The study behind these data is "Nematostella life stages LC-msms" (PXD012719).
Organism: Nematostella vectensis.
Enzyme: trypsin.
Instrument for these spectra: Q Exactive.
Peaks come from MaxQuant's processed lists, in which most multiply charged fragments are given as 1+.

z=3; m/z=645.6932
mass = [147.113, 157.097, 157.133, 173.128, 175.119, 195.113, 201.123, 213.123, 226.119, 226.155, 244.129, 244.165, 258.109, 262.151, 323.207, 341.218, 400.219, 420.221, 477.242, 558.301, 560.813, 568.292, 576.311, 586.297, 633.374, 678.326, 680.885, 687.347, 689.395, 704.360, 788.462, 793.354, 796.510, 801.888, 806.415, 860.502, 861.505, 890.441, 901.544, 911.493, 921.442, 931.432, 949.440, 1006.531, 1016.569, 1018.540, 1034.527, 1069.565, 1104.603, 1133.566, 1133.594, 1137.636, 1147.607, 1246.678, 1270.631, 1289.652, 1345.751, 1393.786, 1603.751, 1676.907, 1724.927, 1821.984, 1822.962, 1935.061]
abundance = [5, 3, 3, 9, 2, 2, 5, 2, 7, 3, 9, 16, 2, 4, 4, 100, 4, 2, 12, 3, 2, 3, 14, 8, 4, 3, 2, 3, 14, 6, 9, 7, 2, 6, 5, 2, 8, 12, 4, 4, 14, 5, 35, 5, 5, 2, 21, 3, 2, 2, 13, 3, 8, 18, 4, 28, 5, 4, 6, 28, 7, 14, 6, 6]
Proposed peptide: IPGGKESIHDIVLVGGSTR (confident, 98%)
Modified residues: none
Precursor mass error: -0.4 ppm
Intensity explained: 27%
Bond coverage: 10 of 18
Protein: Uncharacterized protein (NEMVEDRAFT_v1g189485, A7SG65)
Location: 326-344
Precursor neutral mass: 1934.058 Da
Order not shown by the fragments: G3-H9, G16-T18
Peak annotations: 175.119: y1; 420.221: y4; 477.242: y5; 558.301: y6-H2O; 576.311: y6; 689.395: y7; 788.462: y8; 901.544: y9; 911.493: y18^2; 1006.531: a10; 1016.569: y10; 1034.527: b10; 1147.607: b11; 1246.678: b12; 1724.927: y17; 1821.984: y18; 1935.061: parent